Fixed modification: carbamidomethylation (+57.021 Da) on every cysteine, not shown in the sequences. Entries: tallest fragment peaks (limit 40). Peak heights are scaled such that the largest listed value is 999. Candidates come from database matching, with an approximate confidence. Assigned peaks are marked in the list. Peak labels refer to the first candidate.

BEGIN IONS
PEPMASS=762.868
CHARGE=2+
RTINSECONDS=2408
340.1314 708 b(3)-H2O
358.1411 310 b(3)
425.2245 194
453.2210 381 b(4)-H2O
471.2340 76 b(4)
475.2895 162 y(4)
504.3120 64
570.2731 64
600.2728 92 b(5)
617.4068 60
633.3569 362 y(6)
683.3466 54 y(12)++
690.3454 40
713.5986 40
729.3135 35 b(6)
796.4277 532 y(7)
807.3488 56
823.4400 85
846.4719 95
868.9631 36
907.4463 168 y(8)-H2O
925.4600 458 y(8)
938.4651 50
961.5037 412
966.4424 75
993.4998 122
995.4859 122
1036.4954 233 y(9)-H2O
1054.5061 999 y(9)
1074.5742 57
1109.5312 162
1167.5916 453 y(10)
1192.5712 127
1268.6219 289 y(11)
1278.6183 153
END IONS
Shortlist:
- (fo)-MPTLEEYGTNLTK, 0.90
Modified residues: formylation on the N-terminus
Calculated mass: 1523.7178 Da
Intensity explained: 73%
Cleavages seen: 8 of 12
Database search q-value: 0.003
Measured neutral mass: 1523.721 Da

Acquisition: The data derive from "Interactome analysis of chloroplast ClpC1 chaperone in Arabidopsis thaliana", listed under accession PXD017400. The sample comes from Arabidopsis thaliana. The sample: material: rosette leaf, StrepTactin affinity eluate. The protein sample was treated with trypsin for digestion. Acquisition instrument: Q Exactive.